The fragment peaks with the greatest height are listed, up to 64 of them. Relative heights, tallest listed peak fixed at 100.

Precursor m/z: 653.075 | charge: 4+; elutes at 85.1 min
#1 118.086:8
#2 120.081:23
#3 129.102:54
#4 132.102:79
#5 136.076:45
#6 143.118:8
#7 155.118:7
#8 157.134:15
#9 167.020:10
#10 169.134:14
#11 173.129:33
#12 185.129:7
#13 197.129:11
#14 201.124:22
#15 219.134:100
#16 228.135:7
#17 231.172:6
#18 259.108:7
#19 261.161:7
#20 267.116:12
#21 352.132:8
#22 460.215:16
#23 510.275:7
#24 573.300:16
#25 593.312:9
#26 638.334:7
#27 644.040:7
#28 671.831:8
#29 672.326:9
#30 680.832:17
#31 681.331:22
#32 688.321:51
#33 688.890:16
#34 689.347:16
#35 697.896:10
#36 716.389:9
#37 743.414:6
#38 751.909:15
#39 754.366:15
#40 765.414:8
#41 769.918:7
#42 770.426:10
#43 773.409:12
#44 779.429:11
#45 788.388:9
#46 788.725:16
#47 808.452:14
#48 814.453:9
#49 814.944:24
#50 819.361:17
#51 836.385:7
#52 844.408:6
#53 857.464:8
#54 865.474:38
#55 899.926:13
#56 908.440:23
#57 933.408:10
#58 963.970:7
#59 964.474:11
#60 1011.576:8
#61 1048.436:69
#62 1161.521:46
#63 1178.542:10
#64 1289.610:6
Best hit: SRSEIDMNDIKAFYQKMYGISL (99%)
Elemental formula: C115H181N29O36S2; Calculated monoisotopic mass: 2608.2665 Da; Intensity explained: 54%; Protein: Annexin A1 (ANXA1, P04083)
What each peak is:
y1	132.102
y2	219.134
b4	460.215
b5	573.300
b6	688.321
b7	819.361
b8	933.408
b9	1048.436
b10	1161.521
b11	1289.610
b12++	680.832
b13++	754.366
b15++	899.926
b16++	963.970
y2-H2O	201.124
b12-H2O++	671.831
MYG internal	352.132
KAFY internal	510.275
immonium F	120.081
immonium Y	136.076
b12-H2O++ isotope	672.326
b12++ isotope	681.331
b16++ isotope	964.474

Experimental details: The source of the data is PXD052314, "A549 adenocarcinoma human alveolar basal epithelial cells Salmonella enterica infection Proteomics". The study covers Escherichia coli and Homo sapiens. The study asks whether proteasome-derived peptides act as antimicrobial defense peptides and how proteasome composition changes during bacterial infection. A549 lung epithelial cells were infected with Salmonella enterica for 1 or 4 hours in triplicate and analysed by whole-cell shotgun proteomics, peptidomics of proteasome-derived peptides (MAPP) and proteasome pull-down proteomics. Sample details: strain: A549; material: cells. No digest: the peptides were measured without adding a protease. Instrument: Orbitrap Exploris 480; fragmentation: HCD.